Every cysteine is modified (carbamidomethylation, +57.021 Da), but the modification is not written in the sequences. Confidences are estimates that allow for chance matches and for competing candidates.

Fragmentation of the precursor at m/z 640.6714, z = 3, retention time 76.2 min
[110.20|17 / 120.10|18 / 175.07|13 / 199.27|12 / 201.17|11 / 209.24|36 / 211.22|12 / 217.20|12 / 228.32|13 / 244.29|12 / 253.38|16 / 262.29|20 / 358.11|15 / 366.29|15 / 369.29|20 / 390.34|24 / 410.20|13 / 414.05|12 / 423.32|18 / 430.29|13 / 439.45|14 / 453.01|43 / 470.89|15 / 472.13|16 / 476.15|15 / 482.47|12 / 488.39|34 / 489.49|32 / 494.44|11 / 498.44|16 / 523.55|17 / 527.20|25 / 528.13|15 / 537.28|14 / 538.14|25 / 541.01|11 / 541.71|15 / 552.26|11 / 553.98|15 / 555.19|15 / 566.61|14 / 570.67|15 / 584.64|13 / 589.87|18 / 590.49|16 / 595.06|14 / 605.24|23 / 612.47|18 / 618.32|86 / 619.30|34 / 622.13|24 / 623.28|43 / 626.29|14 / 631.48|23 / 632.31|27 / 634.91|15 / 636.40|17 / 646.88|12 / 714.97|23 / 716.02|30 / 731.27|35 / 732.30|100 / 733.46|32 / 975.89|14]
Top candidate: RGGVTFLEDVLNEVQSR selected as M+1, probability 0.85; or none of these, probability 0.15
Elemental formula: C82H135N25O28 | Backbone bonds with an ion: 8 of 16 | Protein's organism: Mus musculus | Precursor neutral mass: 1918.992 Da (M+1 peak) | Residues the ladder does not order: R1-L7, E8-D9, N12-E13
Fragment assignments:
[110.20|17 <?> / 120.10|18 <immonium F> / 175.07|13 <y1> / 199.27|12 <?> / 201.17|11 <?> / 209.24|36 <?> / 211.22|12 <?> / 217.20|12 <?> / 228.32|13 <?> / 244.29|12 <?> / 253.38|16 <?> / 262.29|20 <y2> / 358.11|15 <?> / 366.29|15 <b7++> / 369.29|20 <?> / 390.34|24 <y3> / 410.20|13 <?> / 414.05|12 <?> / 423.32|18 <y7++> / 430.29|13 <?> / 439.45|14 <?> / 453.01|43 <?> / 470.89|15 <?> / 472.13|16 <?> / 476.15|15 <?> / 482.47|12 <?> / 488.39|34 <b9++> / 489.49|32 <?> / 494.44|11 <?> / 498.44|16 <?> / 523.55|17 <?> / 527.20|25 <?> / 528.13|15 <?> / 537.28|14 <?> / 538.14|25 <b10++> / 541.01|11 <?> / 541.71|15 <?> / 552.26|11 <?> / 553.98|15 <?> / 555.19|15 <?> / 566.61|14 <?> / 570.67|15 <?> / 584.64|13 <?> / 589.87|18 <?> / 590.49|16 <?> / 595.06|14 <?> / 605.24|23 <?> / 612.47|18 <?> / 618.32|86 <y5 or b6> / 619.30|34 <?> / 622.13|24 <?> / 623.28|43 <?> / 626.29|14 <?> / 631.48|23 <?> / 632.31|27 <?> / 634.91|15 <?> / 636.40|17 <?> / 646.88|12 <?> / 714.97|23 <?> / 716.02|30 <b13++> / 731.27|35 <b7> / 732.30|100 <y6> / 733.46|32 <y6 M+1> / 975.89|14 <?>]

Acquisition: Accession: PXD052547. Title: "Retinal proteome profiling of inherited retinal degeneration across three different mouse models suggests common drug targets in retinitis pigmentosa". Sample species: Mus musculus. The sample: material: retina; genotype: RhoP23H/WT heterozygous; health: retinitis pigmentosa model (autosomal dominant). Digested with trypsin. Tandem mass spectra were obtained on Orbitrap Fusion Lumos by means of HCD fragmentation. Fragment m/z values are accurate only to about 0.5.